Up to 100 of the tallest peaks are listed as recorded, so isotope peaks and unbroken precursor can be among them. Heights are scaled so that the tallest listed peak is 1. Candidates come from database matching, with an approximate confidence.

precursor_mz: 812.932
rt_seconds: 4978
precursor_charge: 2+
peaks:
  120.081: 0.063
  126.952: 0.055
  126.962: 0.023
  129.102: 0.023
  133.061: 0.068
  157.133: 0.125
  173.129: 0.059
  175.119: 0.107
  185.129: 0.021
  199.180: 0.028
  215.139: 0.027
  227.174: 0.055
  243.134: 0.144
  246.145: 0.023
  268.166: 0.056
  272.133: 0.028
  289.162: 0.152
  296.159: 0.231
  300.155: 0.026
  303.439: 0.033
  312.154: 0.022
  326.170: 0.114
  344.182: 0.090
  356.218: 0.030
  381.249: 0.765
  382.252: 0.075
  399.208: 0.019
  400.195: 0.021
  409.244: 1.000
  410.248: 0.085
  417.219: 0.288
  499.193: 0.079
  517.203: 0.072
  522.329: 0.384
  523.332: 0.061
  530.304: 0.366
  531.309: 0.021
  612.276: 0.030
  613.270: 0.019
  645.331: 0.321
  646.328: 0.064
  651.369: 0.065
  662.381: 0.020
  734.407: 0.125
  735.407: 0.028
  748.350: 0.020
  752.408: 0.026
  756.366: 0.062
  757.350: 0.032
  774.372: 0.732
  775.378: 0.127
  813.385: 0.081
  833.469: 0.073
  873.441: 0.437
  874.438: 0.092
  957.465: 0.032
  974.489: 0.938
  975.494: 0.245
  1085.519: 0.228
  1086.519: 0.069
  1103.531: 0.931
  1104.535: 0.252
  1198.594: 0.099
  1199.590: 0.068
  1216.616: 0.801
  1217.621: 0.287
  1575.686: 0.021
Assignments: 175.119 y1 +R, 289.162 y2 +N, 417.219 y3 +Q, 530.304 y4 +I, 645.331 y5 +D, 774.372 y6 +E, 873.441 y7 +V, 974.489 y8 +T, 1103.531 y9 +E, 1216.616 y10 +L, 296.159 b3 +[-17.0265]-QIA, 409.244 b4 +I, 522.329 b5 +L, 651.369 b6 +E, 272.133 y2-NH3, 399.208 y3-H2O, 400.195 y3-NH3, 756.366 y6-H2O, 757.350 y6-NH3, 957.465 y8-NH3, 1085.519 y9-H2O, 1198.594 y10-H2O, 734.407 b7-H2O, 833.469 b8-H2O, 268.166 a3, 381.249 a4, 157.133 int(IA-CO), 185.129 int(IA), 199.180 int(IL-CO), 215.139 int(LE-CO), 227.174 int(IL), 243.134 int(LE), 326.170 int(LET-H2O), 344.182 int(LET), 356.218 int(ILE), 382.252 a4 13C, 410.248 b4 13C, 523.332 b5 13C, 531.309 y4 13C, 735.407 b7-H2O 13C, 775.378 y6 13C, 874.438 y7 13C, 975.494 y8 13C, 1086.519 y9-H2O 13C, 1104.535 y9 13C, 1199.590 y10-H2O 13C, 1217.621 y10 13C
Possible peptides:
  [-17.0265]-QIAILETVEDIQNR: 0.99
PTMs: cyclisation to pyroglutamate on the N-terminus | Theoretical neutral mass: 1623.8468 Da | Cleavages seen: 11 of 13 | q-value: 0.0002 | Source protein: Spectrin alpha chain, non-erythrocytic 1 (Sptan1, A0A2B4S4N9) | Protein positions: 8-21 | Protein's organism: Stylophora pistillata

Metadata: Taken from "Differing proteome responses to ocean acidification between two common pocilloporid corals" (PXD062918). Species sampled: Stylophora pistillata. Tissue lysed in 5% SDS buffer with grinding and sonication, reduced (DTT), alkylated (IAA), ethanol-precipitated, digested with trypsin, C18 SPE desalted; label-free LC-MS/MS on Q Exactive HF (P. damicornis) and Orbitrap Fusion Lumos. The sample: material: whole body tissue; treatment: seawater pCO2 ~940 ppm; time: 62 days; medium: seawater at 28 C; method: Q Exactive HF, label-free. Digestion of the proteins employed trypsin. Fragmented by HCD.